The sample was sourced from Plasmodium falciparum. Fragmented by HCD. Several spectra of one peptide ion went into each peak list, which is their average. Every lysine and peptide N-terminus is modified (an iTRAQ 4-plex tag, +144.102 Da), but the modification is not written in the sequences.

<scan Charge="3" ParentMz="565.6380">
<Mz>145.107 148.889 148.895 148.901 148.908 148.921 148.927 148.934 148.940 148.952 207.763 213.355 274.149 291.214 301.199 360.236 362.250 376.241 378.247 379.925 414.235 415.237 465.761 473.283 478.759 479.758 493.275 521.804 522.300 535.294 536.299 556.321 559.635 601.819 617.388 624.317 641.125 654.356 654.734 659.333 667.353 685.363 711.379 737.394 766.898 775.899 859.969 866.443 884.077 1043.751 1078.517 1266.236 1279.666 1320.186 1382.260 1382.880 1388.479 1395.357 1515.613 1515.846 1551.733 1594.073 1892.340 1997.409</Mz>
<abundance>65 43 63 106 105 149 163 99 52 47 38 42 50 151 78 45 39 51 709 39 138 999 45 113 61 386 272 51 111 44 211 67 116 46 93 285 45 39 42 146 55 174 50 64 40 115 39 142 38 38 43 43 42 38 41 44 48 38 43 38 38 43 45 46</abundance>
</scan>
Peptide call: EAKPDELMDSK (high)
Modifications: only the fixed ones; Theoretical neutral mass: 1693.8922 Da; Backbone bonds with an ion: 8 of 10; Stretches of unproven order: A2-K3, P4-D5
Matched peaks: 145.107 is cleaved tag | 274.149 is b(1)+ | 291.214 is y(1)+ | 360.236 is y(2)-H2O+ | 378.247 is y(2)+ | 415.237 is b(5)++ | 479.758 is b(6)++ | 493.275 is y(3)+ | 536.299 is b(7)++ | 556.321 is AKPD internal | 559.635 is parent-H2O+++ | 601.819 is b(8)++ | 617.388 is b(3)+ | 624.317 is y(4)+ | 659.333 is b(9)++ | 667.353 is y(9)-NH3++ | 711.379 is y(10)++ | 737.394 is y(5)+ | 866.443 is y(6)+ | 1078.517 is y(8)+